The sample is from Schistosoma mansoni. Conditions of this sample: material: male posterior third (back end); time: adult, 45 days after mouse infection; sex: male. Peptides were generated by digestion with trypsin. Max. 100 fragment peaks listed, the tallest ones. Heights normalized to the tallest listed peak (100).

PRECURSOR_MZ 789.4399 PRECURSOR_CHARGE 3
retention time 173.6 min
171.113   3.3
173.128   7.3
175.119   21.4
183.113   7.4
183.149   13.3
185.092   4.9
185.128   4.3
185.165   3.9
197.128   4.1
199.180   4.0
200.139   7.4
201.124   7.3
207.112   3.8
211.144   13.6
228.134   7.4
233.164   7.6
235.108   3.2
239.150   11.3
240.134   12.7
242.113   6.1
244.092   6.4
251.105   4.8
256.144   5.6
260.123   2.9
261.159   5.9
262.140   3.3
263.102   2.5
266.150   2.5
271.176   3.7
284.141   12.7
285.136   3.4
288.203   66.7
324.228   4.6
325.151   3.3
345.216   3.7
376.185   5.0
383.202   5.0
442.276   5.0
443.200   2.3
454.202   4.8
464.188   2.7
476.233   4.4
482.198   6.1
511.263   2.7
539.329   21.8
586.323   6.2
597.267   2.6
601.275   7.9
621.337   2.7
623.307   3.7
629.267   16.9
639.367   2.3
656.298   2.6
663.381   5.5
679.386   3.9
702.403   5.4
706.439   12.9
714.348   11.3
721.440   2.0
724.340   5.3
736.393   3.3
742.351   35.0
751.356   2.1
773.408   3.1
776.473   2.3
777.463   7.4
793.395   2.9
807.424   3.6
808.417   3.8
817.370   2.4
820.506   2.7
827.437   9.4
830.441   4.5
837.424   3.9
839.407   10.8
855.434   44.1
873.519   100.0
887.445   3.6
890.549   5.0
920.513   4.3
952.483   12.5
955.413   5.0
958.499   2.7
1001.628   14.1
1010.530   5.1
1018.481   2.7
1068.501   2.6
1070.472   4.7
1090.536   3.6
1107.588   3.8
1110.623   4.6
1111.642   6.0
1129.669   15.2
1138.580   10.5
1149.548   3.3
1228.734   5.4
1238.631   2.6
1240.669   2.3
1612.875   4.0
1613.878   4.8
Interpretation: GEGTHFIIPWVQKPIIFDIR
Reliability: 0.99
Formula: C114H172N28O27
Precursor mass error: +1.4 ppm
Share of listed intensity explained: 59%
Bonds covered: 13 of 19
Source protein: Prohibitin (A0A5K4FC32)
Residues: 51-70
Taxon: Schistosoma mansoni
Precursor neutral mass: 2365.298 Da
Stretches of unproven order: G1-G3, T4-H5, Q12-K13, I16-D18
Peak identities:
mz,ion
175.119,y1
183.149,int. IP-CO
200.139,int. VQ-CO
211.144,int. IP
228.134,int. VQ
233.164,int. FI-CO
235.108,int. FD-CO
244.092,b3
256.144,int. PW-CO
261.159,int. FI
263.102,int. FD
271.176,y2-NH3
284.141,int. PW
285.136,int. HF
288.203,y2
324.228,int. IIP
376.185,int. IFD
443.200,int. GTHF
454.202,a5
464.188,b5-H2O
482.198,b5
511.263,int. PWVQ
586.323,int. PIIFD
601.275,a6
629.267,b6
663.381,y5
724.340,b7-H2O
742.351,b7
776.473,y6
827.437,a8
837.424,b8-H2O
855.434,b8
873.519,y7
952.483,b9
1129.669,y9
1228.734,y10